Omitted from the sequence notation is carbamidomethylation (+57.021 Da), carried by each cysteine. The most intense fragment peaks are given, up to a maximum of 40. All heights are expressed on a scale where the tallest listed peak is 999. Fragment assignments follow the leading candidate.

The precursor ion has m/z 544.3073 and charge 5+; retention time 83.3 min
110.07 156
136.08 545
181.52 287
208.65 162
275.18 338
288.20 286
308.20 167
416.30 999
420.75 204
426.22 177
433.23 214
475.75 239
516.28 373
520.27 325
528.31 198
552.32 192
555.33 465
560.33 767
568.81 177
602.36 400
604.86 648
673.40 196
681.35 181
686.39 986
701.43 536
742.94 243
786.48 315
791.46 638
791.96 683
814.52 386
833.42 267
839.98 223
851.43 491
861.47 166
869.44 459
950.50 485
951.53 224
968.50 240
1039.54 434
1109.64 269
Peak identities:
416.30: y3
208.65: y3(2+)
602.36: y5
701.43: y6
814.52: y7
1109.64: y10
555.33: y10(2+)
604.86: y11(2+)
686.39: y12(2+)
742.94: y13(2+)
791.46: y14(2+)
839.98: y15(2+)
560.33: y15(3+)
552.32: b5
681.35: b6
869.44: b8
968.50: b9
1039.54: b10
520.27: b10(2+)
568.81: b11(2+)
851.43: b8-H2O
426.22: b8-H2O(2+)
950.50: b9-H2O
475.75: b9-H2O(2+)
308.20: internal PPL
110.07: H immonium
136.08: Y immonium
791.96: y14(2+) isotope
Suggested sequence: TSIHLETSVAPPLYVGTHLVADIRK (prob. 99%)
Modified residues: none
Molecular formula: C123H201N33O36
Error: +3.3 ppm
Intensity explained: 79%
Backbone bonds with an ion: 14 of 24
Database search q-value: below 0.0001
Protein match: Uncharacterized protein (TGME49_309600, A0A125YR84)
Position in protein: 891-915
Species: Toxoplasma gondii
Precursor neutral mass: 2716.500 Da
Order not shown by the fragments: T1-L5, T7-S8, G16-H18, A21-D22, I23-K25

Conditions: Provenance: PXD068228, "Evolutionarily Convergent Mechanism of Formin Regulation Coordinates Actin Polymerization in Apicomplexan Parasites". The sample was prepared from Toxoplasma gondii ME49. Enzyme: trypsin. MS used: Orbitrap Eclipse.